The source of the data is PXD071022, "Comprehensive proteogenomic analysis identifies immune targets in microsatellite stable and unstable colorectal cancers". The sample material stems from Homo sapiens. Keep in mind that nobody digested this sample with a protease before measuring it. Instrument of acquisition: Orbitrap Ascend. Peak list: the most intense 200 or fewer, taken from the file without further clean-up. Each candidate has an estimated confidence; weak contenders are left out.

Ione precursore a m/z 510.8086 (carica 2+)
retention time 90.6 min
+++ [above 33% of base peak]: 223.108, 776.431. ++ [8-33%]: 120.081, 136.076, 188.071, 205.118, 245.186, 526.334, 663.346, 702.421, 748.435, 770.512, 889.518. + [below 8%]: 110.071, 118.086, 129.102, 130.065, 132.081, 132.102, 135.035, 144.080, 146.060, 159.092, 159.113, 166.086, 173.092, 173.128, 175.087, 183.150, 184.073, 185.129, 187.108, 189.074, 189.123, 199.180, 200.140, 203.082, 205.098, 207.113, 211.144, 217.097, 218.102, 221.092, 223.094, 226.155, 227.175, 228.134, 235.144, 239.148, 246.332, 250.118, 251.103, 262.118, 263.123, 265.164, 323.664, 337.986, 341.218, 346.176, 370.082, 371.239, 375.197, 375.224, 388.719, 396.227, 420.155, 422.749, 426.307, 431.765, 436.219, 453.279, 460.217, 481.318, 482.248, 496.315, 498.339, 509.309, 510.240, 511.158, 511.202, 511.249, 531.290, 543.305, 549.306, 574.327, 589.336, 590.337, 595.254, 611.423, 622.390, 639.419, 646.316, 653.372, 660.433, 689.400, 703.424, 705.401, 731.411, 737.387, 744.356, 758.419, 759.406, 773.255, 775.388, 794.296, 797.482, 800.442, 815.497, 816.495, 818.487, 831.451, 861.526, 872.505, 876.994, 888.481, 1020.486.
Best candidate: SYGKINILL
Probability correct: 99%
Mods: none | Elemental formula: C48H81N11O13 | Calculated monoisotopic mass: 1019.6015 Da | Species: Homo sapiens | Precursor neutral mass: 1019.603 Da
Fragment matches: 776.43 (b7+), 223.11 (a2+), 663.35 (b6+), 770.51 (y7+), 748.44 (a7+), 889.52 (b8+), 245.19 (y2+), 136.08 (Imm-Y), 132.10 (y1+), 549.31 (b5+), 221.09 (internal YG), 759.41 (b7-NH3+), 531.29 (b5-H2O+), 758.42 (b7-H2O+), 251.10 (b2+), 388.72 (b7++), 341.22 (internal INI), 436.22 (b4+), 228.13 (internal IN), 646.32 (b6-NH3+), 200.14 (internal IN-CO), 323.66 (b6-NH3++), 227.18 (y2-H2O+)